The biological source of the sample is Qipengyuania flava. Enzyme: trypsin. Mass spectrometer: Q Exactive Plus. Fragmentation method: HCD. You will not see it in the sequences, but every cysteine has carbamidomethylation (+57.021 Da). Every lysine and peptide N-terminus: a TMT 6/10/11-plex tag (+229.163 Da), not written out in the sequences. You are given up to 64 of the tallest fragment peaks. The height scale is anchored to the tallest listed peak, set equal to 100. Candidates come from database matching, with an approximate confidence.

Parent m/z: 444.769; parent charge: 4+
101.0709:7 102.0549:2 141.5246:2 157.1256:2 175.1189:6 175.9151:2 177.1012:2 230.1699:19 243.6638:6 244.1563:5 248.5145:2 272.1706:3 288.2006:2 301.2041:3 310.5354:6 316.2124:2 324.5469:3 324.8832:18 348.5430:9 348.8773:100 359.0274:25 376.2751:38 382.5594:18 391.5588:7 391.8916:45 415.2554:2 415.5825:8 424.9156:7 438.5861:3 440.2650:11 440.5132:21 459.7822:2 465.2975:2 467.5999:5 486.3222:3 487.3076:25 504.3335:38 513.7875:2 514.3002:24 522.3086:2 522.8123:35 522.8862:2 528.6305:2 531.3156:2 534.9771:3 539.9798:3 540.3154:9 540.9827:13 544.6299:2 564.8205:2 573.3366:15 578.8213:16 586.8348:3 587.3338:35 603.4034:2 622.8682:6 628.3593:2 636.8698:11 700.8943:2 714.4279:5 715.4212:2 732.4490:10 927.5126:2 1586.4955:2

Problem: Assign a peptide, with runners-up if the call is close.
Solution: KRGEDEVQK 99%

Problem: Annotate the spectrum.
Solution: 101.0709 -> Q immonium; 102.0549 -> E immonium; 230.1699 -> tag ion; 244.1563 -> y2-17^2+; 248.5145 -> b2^3+; 310.5354 -> b4^3+; 348.8773 -> b5^3+; 376.2751 -> y1; 391.8916 -> b6^3+; 424.9156 -> b7^3+; 440.2650 -> precursor-18^4+; 440.5132 -> precursor-17^4+; 465.2975 -> b4^2+; 467.5999 -> b8^3+; 486.3222 -> y2-18; 487.3076 -> y2-17; 504.3335 -> y2; 514.3002 -> b5-17^2+; 522.8123 -> b5^2+; 578.8213 -> b6-17^2+; 587.3338 -> b6^2+; 603.4034 -> y3; 628.3593 -> b7-17^2+; 636.8698 -> b7^2+; 700.8943 -> b8^2+; 714.4279 -> y4-18; 715.4212 -> y4-17; 732.4490 -> y4